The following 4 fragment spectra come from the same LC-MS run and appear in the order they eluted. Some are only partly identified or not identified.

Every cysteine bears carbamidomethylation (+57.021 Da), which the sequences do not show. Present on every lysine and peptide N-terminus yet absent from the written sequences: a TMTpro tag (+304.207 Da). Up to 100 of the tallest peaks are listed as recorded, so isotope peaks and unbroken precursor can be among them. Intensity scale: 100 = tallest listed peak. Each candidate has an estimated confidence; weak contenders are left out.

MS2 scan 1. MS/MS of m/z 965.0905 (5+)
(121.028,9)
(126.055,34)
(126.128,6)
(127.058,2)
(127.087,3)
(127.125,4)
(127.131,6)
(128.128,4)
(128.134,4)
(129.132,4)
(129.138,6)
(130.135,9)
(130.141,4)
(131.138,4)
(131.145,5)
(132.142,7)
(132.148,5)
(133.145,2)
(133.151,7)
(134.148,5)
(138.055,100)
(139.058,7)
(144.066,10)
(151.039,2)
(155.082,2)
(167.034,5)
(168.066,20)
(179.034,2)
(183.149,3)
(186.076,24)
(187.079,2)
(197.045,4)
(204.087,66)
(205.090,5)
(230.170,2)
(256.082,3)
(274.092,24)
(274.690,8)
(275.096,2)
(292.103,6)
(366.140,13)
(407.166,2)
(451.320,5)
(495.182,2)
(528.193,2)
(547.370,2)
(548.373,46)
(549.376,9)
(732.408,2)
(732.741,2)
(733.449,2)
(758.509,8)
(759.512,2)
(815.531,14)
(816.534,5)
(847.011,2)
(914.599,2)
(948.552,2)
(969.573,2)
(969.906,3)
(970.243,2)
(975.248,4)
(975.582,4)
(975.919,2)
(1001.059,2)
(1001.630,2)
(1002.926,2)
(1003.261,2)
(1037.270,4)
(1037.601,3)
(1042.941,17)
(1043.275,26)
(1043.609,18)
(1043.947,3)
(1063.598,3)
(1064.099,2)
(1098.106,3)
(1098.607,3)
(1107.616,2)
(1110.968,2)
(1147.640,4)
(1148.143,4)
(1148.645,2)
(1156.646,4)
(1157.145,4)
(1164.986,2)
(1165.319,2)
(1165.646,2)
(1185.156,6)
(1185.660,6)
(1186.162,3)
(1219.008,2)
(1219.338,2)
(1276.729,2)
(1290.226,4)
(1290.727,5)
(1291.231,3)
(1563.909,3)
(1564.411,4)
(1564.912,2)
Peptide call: KLHINHNNLTESVGPLPK with an N-glycan of about 1898 Da, composition not settled, probability 90%
Marked peaks: [(126.128, "reporter ion"), (127.087, "int. GP-CO"), (127.125, "reporter ion"), (127.131, "reporter ion"), (128.128, "reporter ion"), (128.134, "reporter ion"), (129.132, "reporter ion"), (129.138, "reporter ion"), (130.135, "reporter ion"), (130.141, "reporter ion"), (131.138, "reporter ion"), (131.145, "reporter ion"), (132.142, "reporter ion"), (132.148, "reporter ion"), (133.145, "reporter ion"), (133.151, "reporter ion"), (134.148, "reporter ion"), (138.055, "oxonium HexNAc fragment"), (139.058, "oxonium HexNAc fragment isotope"), (144.066, "oxonium HexNAc fragment"), (155.082, "int. GP"), (168.066, "oxonium HexNAc-2H2O"), (186.076, "oxonium HexNAc-H2O"), (187.079, "oxonium HexNAc-H2O isotope"), (204.087, "oxonium HexNAc"), (205.090, "oxonium HexNAc isotope"), (274.092, "oxonium NeuAc-H2O"), (274.690, "y2++"), (275.096, "oxonium NeuAc-H2O isotope"), (292.103, "oxonium NeuAc"), (366.140, "oxonium HexHexNAc"), (451.320, "y1"), (528.193, "oxonium Hex2HexNAc"), (548.373, "y2"), (549.376, "y2 isotope"), (733.449, "b7++"), (758.509, "y4"), (759.512, "y4 isotope"), (815.531, "y5"), (816.534, "y5 isotope"), (847.011, "b9++"), (914.599, "y6"), (975.248, "Y0+++"), (975.582, "Y0+++ isotope"), (975.919, "Y0+++ 2nd isotope"), (1001.630, "y7"), (1042.941, "Y1+++"), (1043.275, "Y1+++ isotope"), (1043.609, "Y1+++ 2nd isotope"), (1043.947, "Y1+++ 3rd isotope"), (1563.909, "Y1++"), (1564.411, "Y1++ isotope"), (1564.912, "Y1++ 2nd isotope")]

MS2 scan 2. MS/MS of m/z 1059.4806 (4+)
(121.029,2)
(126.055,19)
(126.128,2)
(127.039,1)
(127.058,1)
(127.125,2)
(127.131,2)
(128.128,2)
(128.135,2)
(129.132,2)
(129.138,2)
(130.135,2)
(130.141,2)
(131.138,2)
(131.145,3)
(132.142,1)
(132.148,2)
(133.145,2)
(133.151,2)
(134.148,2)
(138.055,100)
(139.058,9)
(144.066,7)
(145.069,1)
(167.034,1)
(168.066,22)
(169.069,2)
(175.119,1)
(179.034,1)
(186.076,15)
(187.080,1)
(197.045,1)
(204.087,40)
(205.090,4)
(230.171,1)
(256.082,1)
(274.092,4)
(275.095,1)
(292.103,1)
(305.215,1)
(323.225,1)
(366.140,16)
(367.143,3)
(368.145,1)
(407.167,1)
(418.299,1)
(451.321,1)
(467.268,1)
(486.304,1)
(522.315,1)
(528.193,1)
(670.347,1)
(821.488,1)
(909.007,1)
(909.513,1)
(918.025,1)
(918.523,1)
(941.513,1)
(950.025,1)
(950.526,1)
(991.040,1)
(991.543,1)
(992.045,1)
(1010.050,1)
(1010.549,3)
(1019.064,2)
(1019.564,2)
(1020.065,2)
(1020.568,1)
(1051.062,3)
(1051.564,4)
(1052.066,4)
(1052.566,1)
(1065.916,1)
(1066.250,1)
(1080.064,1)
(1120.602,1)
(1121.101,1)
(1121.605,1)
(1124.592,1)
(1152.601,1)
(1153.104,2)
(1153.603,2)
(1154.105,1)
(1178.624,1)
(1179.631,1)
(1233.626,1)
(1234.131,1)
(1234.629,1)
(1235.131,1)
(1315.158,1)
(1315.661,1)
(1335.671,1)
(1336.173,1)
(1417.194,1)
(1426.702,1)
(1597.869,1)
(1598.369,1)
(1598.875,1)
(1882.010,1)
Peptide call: no confident match

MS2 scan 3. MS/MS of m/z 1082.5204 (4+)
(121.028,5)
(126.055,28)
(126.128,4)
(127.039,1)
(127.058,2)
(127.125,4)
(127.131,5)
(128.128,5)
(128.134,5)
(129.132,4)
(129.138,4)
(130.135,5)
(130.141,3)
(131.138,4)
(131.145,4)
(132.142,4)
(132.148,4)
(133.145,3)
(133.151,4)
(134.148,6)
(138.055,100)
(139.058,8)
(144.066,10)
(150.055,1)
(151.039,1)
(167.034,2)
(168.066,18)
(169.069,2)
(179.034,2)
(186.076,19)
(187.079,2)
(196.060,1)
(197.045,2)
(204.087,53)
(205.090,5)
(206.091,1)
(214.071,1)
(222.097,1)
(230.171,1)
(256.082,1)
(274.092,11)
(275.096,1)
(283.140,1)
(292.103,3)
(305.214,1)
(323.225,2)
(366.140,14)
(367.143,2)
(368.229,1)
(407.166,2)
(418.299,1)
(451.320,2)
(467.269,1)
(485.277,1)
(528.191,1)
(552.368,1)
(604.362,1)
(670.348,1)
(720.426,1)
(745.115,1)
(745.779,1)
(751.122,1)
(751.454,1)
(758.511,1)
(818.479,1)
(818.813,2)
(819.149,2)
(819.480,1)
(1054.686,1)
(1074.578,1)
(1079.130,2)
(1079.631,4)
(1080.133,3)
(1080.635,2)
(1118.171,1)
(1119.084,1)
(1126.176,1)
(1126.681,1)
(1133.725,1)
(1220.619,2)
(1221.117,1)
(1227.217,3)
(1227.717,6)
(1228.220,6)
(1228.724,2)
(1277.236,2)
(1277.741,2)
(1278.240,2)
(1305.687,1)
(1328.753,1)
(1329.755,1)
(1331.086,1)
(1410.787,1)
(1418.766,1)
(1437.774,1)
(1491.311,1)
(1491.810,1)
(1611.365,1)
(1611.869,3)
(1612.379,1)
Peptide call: no peptide assigned

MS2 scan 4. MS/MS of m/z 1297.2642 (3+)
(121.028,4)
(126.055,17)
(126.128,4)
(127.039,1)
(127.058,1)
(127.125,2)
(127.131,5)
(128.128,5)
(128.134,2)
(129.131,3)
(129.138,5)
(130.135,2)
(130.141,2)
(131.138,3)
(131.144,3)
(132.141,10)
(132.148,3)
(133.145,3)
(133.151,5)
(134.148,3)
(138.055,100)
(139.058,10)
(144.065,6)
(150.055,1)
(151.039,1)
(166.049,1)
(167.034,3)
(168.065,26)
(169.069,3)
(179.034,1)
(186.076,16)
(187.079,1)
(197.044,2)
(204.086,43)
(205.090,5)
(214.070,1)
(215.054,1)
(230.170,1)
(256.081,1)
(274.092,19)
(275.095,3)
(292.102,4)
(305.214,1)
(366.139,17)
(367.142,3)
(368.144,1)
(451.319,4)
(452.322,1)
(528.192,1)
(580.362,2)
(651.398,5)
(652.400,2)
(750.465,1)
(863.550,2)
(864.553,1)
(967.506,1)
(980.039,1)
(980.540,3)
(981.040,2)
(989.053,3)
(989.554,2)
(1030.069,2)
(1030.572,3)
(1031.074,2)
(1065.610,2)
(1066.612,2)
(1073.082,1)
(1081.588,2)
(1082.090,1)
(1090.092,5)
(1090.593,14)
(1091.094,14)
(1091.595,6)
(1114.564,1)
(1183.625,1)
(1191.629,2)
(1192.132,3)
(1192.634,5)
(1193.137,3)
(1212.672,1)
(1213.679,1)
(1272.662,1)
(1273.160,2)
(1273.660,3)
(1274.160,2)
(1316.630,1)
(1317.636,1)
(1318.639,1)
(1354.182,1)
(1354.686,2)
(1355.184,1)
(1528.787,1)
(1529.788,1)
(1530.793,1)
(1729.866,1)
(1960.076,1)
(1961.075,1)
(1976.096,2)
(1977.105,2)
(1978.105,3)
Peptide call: N[Glycan:HexNAc4Hex5NeuAc1]MTLFSDLVAEK, probability 90%
Share of listed intensity explained: 77%
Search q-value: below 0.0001
Species: Homo sapiens
Marked peaks: [(126.128, "reporter ion"), (127.125, "reporter ion"), (127.131, "reporter ion"), (128.128, "reporter ion"), (128.134, "reporter ion"), (129.131, "reporter ion"), (129.138, "reporter ion"), (130.135, "reporter ion"), (130.141, "reporter ion"), (131.138, "reporter ion"), (131.144, "reporter ion"), (132.141, "reporter ion"), (132.148, "reporter ion"), (133.145, "reporter ion"), (133.151, "reporter ion"), (134.148, "reporter ion"), (138.055, "oxonium HexNAc fragment"), (139.058, "oxonium HexNAc fragment isotope"), (144.065, "oxonium HexNAc fragment"), (168.065, "oxonium HexNAc-2H2O"), (169.069, "oxonium HexNAc-2H2O isotope"), (186.076, "oxonium HexNAc-H2O"), (187.079, "oxonium HexNAc-H2O isotope"), (204.086, "oxonium HexNAc"), (205.090, "oxonium HexNAc isotope"), (274.092, "oxonium NeuAc-H2O"), (275.095, "oxonium NeuAc-H2O isotope"), (292.102, "oxonium NeuAc"), (305.214, "tag ion"), (366.139, "oxonium HexHexNAc"), (367.142, "oxonium HexHexNAc isotope"), (368.144, "oxonium HexHexNAc 2nd isotope"), (451.319, "y1"), (452.322, "y1 isotope"), (580.362, "y2"), (651.398, "y3"), (652.400, "y3 isotope"), (750.465, "y4"), (863.550, "y5"), (864.553, "y5 isotope"), (1065.610, "y7"), (1066.612, "y7 isotope"), (1090.092, "Y1++"), (1191.629, "Y2++"), (1192.132, "Y2++ isotope"), (1192.634, "Y2++ 2nd isotope"), (1193.137, "Y2++ 3rd isotope"), (1212.672, "y8"), (1213.679, "y8 isotope"), (1272.662, "Y3++"), (1273.160, "Y3++ isotope"), (1273.660, "Y3++ 2nd isotope"), (1274.160, "Y3++ 3rd isotope"), (1976.096, "Y0"), (1977.105, "Y0 isotope"), (1978.105, "Y0 2nd isotope")]

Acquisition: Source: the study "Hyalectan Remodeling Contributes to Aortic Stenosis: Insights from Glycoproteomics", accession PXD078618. The sample originates from Homo sapiens. Glycoproteomic profiling of human aortic valve leaflets to study extracellular matrix and proteoglycan (hyalectan) remodeling in calcific aortic valve disease. Control valves from transplant donors were compared with noncalcified and calcified regions of diseased valves, multiplexed by TMTpro labelling with a pooled reference channel. Guanidine HCl extracts of valve leaflets; reduction, alkylation, trypsin/LysC digestion, C18 cleanup, TMTpro 16plex labelling, HILIC-Z glycopeptide enrichment into 16 fractions; nanoLC C18 on Orbitrap Ascend with HCD-alt-EThcD. The sample: material: aortic valve leaflet; extract: guanidine HCl extract, glycopeptide enriched (HILIC-Z); multiplexed groups: control valve, noncalcified and calcified regions of diseased valve, pooled reference. For digestion, trypsin was used. Instrument: Orbitrap Ascend (fragmentation by HCD).